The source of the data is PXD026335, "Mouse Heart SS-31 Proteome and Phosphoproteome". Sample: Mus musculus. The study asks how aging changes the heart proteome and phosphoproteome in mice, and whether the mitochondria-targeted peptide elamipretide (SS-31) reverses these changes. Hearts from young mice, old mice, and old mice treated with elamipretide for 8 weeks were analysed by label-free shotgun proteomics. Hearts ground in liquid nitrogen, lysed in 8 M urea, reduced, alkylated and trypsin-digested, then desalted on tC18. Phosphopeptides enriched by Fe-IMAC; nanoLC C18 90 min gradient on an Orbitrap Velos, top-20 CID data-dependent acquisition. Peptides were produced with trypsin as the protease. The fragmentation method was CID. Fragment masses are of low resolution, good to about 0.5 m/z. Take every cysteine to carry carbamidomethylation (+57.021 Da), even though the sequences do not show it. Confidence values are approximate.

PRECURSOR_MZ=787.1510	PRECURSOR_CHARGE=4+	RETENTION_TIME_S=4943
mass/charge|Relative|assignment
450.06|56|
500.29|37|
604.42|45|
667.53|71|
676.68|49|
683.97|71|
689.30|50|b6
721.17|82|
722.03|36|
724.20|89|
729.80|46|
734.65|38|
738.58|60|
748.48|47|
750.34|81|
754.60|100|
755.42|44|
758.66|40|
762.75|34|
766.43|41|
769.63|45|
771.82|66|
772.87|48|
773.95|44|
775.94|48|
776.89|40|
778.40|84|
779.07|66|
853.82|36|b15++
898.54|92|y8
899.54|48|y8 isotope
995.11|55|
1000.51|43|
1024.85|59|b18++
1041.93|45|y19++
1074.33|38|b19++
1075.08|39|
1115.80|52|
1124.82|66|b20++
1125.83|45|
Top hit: (fo)-ALSDHHVYLEGTLLKPNMVTPGHACTQK (confidence 0.25) / MVRPNQDGTLIASCSNDQTVRVWVVATK (confidence 0.10)
The fragments do not clearly separate these candidates.
Neutral mass: 3144.575 Da